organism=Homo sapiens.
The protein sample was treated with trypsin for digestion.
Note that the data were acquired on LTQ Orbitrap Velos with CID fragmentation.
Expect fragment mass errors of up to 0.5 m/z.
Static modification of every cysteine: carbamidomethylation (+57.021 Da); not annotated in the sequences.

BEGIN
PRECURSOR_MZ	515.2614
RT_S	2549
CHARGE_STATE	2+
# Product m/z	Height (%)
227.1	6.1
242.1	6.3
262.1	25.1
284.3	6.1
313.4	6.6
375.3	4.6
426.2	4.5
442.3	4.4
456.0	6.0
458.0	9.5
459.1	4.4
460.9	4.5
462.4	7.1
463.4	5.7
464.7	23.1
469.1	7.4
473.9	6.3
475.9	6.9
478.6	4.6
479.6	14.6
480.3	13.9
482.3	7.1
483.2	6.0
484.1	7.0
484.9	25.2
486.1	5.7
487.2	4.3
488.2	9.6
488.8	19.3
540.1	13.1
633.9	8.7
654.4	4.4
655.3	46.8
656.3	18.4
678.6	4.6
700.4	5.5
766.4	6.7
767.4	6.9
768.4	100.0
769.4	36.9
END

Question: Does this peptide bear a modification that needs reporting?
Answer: Yes, this peptide has a heavy SILAC label on K9.

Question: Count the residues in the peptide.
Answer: The peptide has 9 residues.

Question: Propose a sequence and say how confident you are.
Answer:
1. TCLDNLASK(+8) 0.99

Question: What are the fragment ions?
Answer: 242.1 = y2, 262.1 = b2, 426.2 = y4, 464.7 = y8^2+, 655.3 = y6, 656.3 = y6 iso1, 768.4 = y7, 769.4 = y7 iso1